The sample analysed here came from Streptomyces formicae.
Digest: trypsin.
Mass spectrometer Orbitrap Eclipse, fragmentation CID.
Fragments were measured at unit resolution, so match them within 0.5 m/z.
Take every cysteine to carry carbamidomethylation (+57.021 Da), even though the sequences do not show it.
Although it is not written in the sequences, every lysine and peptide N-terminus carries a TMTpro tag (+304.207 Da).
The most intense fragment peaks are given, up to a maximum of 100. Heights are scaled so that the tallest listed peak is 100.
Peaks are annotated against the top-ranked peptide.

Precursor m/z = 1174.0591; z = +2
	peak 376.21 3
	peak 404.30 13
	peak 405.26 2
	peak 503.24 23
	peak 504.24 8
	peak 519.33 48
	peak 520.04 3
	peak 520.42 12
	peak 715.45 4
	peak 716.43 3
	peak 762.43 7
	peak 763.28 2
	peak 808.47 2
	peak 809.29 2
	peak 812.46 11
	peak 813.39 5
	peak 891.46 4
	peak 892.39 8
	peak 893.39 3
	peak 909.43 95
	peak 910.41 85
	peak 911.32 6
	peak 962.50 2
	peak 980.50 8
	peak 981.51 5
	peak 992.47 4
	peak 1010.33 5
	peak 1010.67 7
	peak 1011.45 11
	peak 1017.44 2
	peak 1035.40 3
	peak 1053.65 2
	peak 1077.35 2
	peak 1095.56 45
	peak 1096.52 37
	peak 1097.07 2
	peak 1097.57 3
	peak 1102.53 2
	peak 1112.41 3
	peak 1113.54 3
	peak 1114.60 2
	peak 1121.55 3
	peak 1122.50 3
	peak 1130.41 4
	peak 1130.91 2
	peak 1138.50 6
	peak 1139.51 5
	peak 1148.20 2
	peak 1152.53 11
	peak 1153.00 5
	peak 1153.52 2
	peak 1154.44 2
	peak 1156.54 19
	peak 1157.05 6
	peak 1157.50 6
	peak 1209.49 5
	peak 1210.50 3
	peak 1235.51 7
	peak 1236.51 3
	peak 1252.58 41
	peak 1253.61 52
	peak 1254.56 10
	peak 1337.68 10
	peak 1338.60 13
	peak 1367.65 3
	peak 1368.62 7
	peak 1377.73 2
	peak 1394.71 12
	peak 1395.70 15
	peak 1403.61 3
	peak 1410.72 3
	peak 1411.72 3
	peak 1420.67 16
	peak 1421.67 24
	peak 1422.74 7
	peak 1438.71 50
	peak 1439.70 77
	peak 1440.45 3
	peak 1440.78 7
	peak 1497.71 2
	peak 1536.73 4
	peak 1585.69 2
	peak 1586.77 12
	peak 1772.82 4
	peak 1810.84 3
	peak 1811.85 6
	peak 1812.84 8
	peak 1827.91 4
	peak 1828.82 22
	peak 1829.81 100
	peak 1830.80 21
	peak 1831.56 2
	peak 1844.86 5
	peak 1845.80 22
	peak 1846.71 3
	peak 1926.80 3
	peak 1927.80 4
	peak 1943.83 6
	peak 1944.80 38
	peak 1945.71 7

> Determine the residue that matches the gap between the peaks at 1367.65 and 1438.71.
The observed gap, 71.06, agrees with the residue mass of alanine (A), 71.04.

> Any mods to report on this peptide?
None to report.

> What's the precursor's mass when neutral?
The m/z less the proton mass (1.00728), all multiplied by 2, is 2346.104 Da.

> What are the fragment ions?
{"503.24": "y4", "715.45": "y6 +PD", "812.46": "y7 +P", "1138.50": "y10 +QTP", "1252.58": "y11 +N", "1367.65": "y12 +D", "1438.71": "y13 +A", "1585.69": "y14 +F", "1828.82": "y17 +GGE", "1943.83": "y18 +D", "404.30": "b1 +V", "519.33": "b2 +D", "762.43": "b5 +GGE", "980.50": "b7 +FA", "1095.56": "b8 +D", "1209.49": "b9 +N", "1337.68": "b10 +Q", "1844.86": "b15", "892.39": "y8-NH3", "992.47": "y9-H2O", "1121.55": "y10-NH3", "1235.51": "y11-NH3", "1810.84": "y17-H2O", "1811.85": "y17-NH3", "1926.80": "y18-NH3", "962.50": "b7-H2O", "1827.91": "b15-NH3", "376.21": "a1", "1410.72": "a11", "909.43": "y8 or b6", "1420.67": "b11-H2O or y13-H2O", "1421.67": "b11-NH3 or y13-NH3", "405.26": "b1 iso1", "504.24": "y4 iso1", "763.28": "b5 iso1", "813.39": "y7 iso1", "893.39": "y8-NH3 iso1", "981.51": "b7 iso1", "1096.52": "b8 iso1", "1139.51": "y10 iso1", "1210.50": "b9 iso1", "1236.51": "y11-NH3 iso1", "1812.84": "y17-NH3 iso1", "1927.80": "y18-NH3 iso1"}

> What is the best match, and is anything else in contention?
VDGGEFADNQTPPPDEQAR
Posterior probability: 99%
Could also be: none close

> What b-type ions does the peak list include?
b1, b2, b5, b7, b8, b9, b10 and b15.

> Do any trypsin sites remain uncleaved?
The peptide contains none.

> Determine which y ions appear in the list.
y4, y6, y7, y10, y11, y12, y13, y14, y17 and y18.